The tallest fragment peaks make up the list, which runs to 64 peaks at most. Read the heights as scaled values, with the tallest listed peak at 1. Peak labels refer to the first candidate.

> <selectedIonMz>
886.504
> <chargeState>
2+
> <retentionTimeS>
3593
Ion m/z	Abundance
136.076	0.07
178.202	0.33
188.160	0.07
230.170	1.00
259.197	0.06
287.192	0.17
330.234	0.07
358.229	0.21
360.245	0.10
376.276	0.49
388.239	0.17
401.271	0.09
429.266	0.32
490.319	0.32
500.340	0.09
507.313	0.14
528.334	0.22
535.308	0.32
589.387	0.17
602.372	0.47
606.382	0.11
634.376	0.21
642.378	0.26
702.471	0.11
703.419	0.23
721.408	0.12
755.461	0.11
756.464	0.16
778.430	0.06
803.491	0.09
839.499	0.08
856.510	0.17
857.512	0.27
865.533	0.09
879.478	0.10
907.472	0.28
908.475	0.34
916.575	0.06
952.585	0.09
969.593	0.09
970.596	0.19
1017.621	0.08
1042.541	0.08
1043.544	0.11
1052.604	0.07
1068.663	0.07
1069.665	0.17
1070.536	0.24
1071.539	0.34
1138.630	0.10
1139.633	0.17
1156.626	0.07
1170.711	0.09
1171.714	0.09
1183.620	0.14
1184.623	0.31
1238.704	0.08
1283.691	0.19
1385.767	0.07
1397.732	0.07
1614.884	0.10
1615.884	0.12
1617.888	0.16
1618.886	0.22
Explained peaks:
* 376.276 = y1 +K(+229.16)
* 490.319 = y2 +N
* 589.387 = y3 +V
* 702.471 = y4 +L
* 865.533 = y5 +Y
* 1138.630 = y8 +SGE
* 287.192 = b1 +(+229.16)-G
* 388.239 = b2 +T
* 535.308 = b3 +F
* 634.376 = b4 +V
* 721.408 = b5 +S
* 778.430 = b6 +G
* 907.472 = b7 +E
* 1070.536 = b8 +Y
* 1183.620 = b9 +L
* 259.197 = a1
* 360.245 = a2
* 507.313 = a3
* 606.382 = a4
* 879.478 = a7
* 1042.541 = a8
* 136.076 = Y immonium
* 230.170 = tag ion
Suggested sequence: (+229.16)-GTFVSGEYLVNK(+229.16) (99%)
Monoisotopic mass: 1770.9922 Da | Bond coverage: 11 of 11 | Protein: Interferon-activable protein 204 (Ifi204, P0DOV2) | Location: 539-550 | Protein's organism: Mus musculus | Precursor neutral mass: 1770.993 Da | Stretches of unproven order: none
Probably mixed in: (+229.16)-GAAVNLTLVTPEK(+229.16), 2+, precursor 886.04. Ions: b2 358.229, b3 429.266, b4 528.334, y3 602.372, b5 642.378, y4 703.419, b6 755.461, b7 856.510, b8 969.593, b9 1068.663

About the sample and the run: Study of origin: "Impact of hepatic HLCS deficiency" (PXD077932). Taxonomy: Mus musculus. Recorded for this sample: run type: fraction series; material: liver; genotype: Hlcs floxed; time: 24 h fasted; tmt mix: eGFP-injected control and iCre-injected Hlcs liver knockout; fraction: 9. The sample was digested using trypsin. Instrument: Orbitrap Fusion Lumos; fragmentation: HCD.